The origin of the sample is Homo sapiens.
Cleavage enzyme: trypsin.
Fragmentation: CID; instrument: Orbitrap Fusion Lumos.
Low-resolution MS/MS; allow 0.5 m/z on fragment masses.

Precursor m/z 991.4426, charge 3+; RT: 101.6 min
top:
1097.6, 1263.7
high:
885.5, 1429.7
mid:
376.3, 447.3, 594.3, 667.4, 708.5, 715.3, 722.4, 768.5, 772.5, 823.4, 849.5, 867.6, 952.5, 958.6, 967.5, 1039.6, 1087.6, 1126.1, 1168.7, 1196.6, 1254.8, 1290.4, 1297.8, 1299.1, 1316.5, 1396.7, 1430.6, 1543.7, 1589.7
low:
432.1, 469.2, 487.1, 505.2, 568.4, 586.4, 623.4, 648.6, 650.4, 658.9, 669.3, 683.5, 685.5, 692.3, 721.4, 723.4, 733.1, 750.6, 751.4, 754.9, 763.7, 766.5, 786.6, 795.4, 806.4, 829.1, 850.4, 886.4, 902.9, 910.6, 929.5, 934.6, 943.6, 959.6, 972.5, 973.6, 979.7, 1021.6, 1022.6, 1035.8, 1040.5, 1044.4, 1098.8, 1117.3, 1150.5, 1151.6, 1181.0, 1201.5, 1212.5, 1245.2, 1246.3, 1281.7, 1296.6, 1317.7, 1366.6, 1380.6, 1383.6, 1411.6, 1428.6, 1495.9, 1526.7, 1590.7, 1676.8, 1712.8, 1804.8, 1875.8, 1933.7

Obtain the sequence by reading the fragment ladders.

The 3+ precursor at m/z 991.4426 corresponds to a neutral mass of 2971.306 Da.

y series, C-terminal residue first, counted from water plus a proton (19.018):
y1 376.3: +357.3 = K(+229.16)
y2 447.3: +71.0 = A
y3 594.3: +147.0 = F
y4 708.5: +114.2 = N
y5 823.4: +114.9 = D
y6 952.5: +129.1 = E
y7 1039.6: +87.1 = S
y8 1168.7: +129.1 = E
y9 1296.6: +127.9 = Q
y11 1543.7: +247.1 = a mass that would fit C(+57.02) + S
End of the y ladder to MH+: 1428.6 = a stretch that the mass alone does not identify

b fragments, read from the N-terminus, starting with one proton (1.007):
b? 623.4: +622.4 = a stretch that the mass alone does not identify
b? 722.4: +99.0 = V
b? 885.5: +163.1 = Y
b? 972.5: +87.0 = S
b? 1087.6: +115.1 = D
b? 1201.5: +113.9 = N
b? 1316.5: +115.0 = D
b? 1429.7: +113.2 = L/I
b? 1589.7: +160.0 = C(+57.02)
b? 1676.8: +87.1 = S
b? 1804.8: +128.0 = Q
b? 1933.7: +128.9 = E

What the steps support is [gap 622.4]VYSDNDLC[Carbamidomethyl]SQESEDNFAK[TMT6plex]; they leave the rest open. Leu and Ile weigh the same, so both are written L.

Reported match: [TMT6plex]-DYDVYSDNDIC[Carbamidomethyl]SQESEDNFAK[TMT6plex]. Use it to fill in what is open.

- [TMT6plex]-DYD: calculated 622.280, observed 622.4
Total: 2971.307 Da calculated, 2971.306 Da from the precursor.

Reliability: almost certain, 99%
Peak labels: y1+ (376.3); y2+ (447.3); y3+ (594.3); b3+ (623.4); y10++ (692.3); y4+ (708.5); b10++ (715.3); b4+ (722.4); b4+ iso1 (723.4); y11++ (772.5); y5+ (823.4); y12++ (829.1); b5-H2O+ (867.6); b5+ (885.5); y6+ (952.5); b14-H2O++ (958.6); b14++ (967.5); b6+ (972.5); y7-NH3+ (1022.6); y7+ (1039.6); y7+ iso1 (1040.5); y16++ (1044.4); b7+ (1087.6); y17++ (1126.1); y8-H2O+ (1150.5); y8+ (1168.7); b18-H2O++ (1181.0); b8+ (1201.5); b19-H2O++ (1254.8); b19++ (1263.7); y9+ (1296.6); b20++ (1299.1); b9+ (1316.5); b9+ iso1 (1317.7); b10-H2O+ (1411.6); b10+ (1429.7); b10+ iso1 (1430.6); y11-NH3+ (1526.7); y11+ (1543.7); b11+ (1589.7); b11+ iso1 (1590.7); b12+ (1676.8); b13+ (1804.8); b14+ (1933.7)